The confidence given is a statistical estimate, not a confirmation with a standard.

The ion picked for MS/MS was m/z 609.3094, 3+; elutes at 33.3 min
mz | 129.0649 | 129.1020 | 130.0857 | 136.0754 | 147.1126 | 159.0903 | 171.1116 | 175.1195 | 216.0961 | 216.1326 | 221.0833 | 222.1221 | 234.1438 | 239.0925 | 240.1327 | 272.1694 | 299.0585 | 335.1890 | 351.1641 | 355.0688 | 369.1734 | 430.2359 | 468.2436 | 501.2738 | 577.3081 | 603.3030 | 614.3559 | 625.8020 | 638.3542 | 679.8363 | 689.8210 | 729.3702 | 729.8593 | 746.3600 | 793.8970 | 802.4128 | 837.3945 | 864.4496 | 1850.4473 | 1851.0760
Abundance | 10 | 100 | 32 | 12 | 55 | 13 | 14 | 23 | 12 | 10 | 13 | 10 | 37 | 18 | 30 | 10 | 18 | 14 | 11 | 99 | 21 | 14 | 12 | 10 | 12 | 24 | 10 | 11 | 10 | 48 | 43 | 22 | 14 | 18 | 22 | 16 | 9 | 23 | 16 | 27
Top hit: [Gln->pyro-Glu]-QKEVHRVEMEELTSK
Confidence: 99%
PTMs: cyclisation to pyroglutamate on the N-terminus
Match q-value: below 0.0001
From protein: Golgin subfamily A member 4 (GOLGA4, Q13439)
Protein's organism: Homo sapiens
Annotated peaks: 147.1126 is y1 | 234.1438 is y2 | 335.1890 is y3 | 577.3081 is y5 | 837.3945 is y7 | 679.8363 is y11(2+) | 729.3702 is y12(2+) | 793.8970 is y13(2+) | 240.1327 is b2 | 369.1734 is b3 | 468.2436 is b4 | 689.8210 is b11(2+) | 746.3600 is b12(2+) | 129.1020 is y1-H2O | 130.0857 is y1-NH3 | 216.1326 is y2-H2O | 222.1221 is b2-H2O | 351.1641 is b3-H2O | 603.3030 is precursor-H2O(3+)

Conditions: The sample was obtained from Homo sapiens. The sample: strain: HEK293; material: cell lysate; extract: GFP-Trap affinity pull-down. Proteins were proteolysed with trypsin. Spectra from Q Exactive HF-X, fragmentation method HCD.